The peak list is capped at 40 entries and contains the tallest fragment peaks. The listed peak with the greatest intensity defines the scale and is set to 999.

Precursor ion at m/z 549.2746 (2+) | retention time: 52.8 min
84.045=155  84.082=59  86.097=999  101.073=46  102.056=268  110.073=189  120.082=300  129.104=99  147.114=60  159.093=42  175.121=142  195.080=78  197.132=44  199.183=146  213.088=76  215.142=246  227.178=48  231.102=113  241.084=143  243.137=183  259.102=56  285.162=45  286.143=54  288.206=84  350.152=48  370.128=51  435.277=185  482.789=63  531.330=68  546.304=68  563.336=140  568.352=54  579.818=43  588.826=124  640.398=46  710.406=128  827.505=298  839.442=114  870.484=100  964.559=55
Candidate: EEEFQFLR (0.99)
PTMs: none; Chemical formula: C50H72N12O16; Share of listed intensity explained: 56%; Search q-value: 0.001; Protein: Protein PML (PML, P29590); Position in protein: 49-56; Protein's organism: Homo sapiens; Peptide ends: one end was not made by the enzyme; Order not fixed by the main ion series: none
Interpreted peaks:
84.045=155(imm E-H2O)  84.082=59(n/a)  86.097=999(imm L/I)  101.073=46(imm Q)  102.056=268(a1+)  110.073=189(n/a)  120.082=300(imm F)  129.104=99(n/a)  147.114=60(n/a)  159.093=42(n/a)  175.121=142(y1+)  195.080=78(n/a)  197.132=44(n/a)  199.183=146(n/a)  213.088=76(n/a)  215.142=246(n/a)  227.178=48(n/a)  231.102=113(a2+)  241.084=143(b2-H2O+)  243.137=183(n/a)  259.102=56(n/a)  285.162=45(n/a)  286.143=54(n/a)  288.206=84(y2+)  350.152=48(n/a)  370.128=51(b3-H2O+)  435.277=185(y3+)  482.789=63(n/a)  531.330=68(n/a)  546.304=68(y4-NH3+)  563.336=140(y4+)  568.352=54(n/a)  579.818=43(n/a)  588.826=124(n/a)  640.398=46(n/a)  710.406=128(y5+)  827.505=298(n/a)  839.442=114(y6+)  870.484=100(n/a)  964.559=55(n/a)

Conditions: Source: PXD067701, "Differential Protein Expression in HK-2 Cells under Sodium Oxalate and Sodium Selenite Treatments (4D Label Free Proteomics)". organism=Homo sapiens. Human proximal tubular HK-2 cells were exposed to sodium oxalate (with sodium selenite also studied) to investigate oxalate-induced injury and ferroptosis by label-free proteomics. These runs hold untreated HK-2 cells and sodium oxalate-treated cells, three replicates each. Conditions of this sample: strain: HK-2; material: cells. Protein cleavage by trypsin. Acquired on Q Exactive with HCD.